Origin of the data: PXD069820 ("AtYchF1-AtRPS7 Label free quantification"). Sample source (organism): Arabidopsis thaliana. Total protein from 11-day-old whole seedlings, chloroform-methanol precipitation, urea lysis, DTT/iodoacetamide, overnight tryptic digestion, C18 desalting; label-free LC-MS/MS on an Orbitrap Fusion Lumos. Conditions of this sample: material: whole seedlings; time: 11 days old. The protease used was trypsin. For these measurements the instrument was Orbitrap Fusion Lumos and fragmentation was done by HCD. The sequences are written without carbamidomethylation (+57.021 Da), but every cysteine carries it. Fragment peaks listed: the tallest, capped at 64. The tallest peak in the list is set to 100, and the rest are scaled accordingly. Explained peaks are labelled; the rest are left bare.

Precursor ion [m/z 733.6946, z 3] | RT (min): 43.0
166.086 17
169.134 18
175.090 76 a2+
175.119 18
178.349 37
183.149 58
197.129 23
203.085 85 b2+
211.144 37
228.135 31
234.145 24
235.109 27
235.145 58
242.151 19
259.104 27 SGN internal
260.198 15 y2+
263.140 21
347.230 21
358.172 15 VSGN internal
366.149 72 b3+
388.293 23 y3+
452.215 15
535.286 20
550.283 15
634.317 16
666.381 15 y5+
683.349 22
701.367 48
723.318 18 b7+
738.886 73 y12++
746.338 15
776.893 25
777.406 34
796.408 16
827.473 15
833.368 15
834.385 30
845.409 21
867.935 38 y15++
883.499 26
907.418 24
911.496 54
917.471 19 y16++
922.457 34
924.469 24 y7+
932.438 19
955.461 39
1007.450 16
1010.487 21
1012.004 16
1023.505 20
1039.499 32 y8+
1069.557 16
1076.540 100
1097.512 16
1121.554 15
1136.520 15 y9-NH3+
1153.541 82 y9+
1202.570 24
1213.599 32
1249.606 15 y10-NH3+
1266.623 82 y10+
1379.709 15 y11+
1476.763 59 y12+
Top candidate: MAYVSGNPILNDEEYDKLK [almost certain]
Modifications: none
Formula: C97H151N23O33S
Bonds covered: 12 of 18
Precursor neutral mass: 2198.062 Da
Order not shown by the fragments: M1-A2, S5-N7, Y15-D16, L18-K19